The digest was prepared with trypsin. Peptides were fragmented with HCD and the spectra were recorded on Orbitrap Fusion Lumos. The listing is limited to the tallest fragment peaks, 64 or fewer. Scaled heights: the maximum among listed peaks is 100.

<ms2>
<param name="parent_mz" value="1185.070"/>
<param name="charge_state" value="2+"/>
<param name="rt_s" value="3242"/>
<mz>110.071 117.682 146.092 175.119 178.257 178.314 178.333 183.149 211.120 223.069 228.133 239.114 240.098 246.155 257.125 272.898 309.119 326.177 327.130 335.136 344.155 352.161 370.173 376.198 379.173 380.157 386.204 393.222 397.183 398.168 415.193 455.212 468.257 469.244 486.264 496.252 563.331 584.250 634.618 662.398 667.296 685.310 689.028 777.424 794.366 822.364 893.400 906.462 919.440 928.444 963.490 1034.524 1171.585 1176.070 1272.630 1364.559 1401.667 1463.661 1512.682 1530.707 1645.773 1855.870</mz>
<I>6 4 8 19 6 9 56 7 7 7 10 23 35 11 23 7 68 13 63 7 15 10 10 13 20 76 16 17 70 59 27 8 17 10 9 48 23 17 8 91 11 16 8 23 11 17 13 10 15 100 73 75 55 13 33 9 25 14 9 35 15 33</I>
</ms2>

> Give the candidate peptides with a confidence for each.
QQSAVPLDEETHAGEDVAVFAR
ID confidence: 0.99

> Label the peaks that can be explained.
immonium H 110.071
y(1)+ 175.119
b(2)-H2O+ 239.114
b(2)-NH3+ 240.098
y(2)+ 246.155
b(2)+ 257.125
b(3)-NH3+ 327.130
b(3)+ 344.155
y(3)-NH3+ 376.198
QSAV internal 386.204
y(3)+ 393.222
b(4)-H2O+ 397.183
b(4)-NH3+ 398.168
b(4)+ 415.193
PLDE internal 455.212
b(5)-H2O+ 496.252
y(5)+ 563.331
y(6)+ 662.398
y(7)+ 777.424
y(8)+ 906.462
y(17)-H2O++ 919.440
y(17)++ 928.444
y(9)+ 963.490
y(10)+ 1034.524
y(11)+ 1171.585
precursor-H2O++ 1176.070
y(12)+ 1272.630
y(13)+ 1401.667
b(14)+ 1463.661
y(14)-H2O+ 1512.682
y(14)+ 1530.707
y(17)+ 1855.870

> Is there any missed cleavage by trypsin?
Zero.

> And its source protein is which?
Alkaline phosphatase, placental type (ALPP, P05187), residues 443 to 464.

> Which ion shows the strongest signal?
The ion observed at m/z 928.444 is y(17)++. It represents the last 17 residues (PLDEETHAGEDVAVFAR), charge 2+.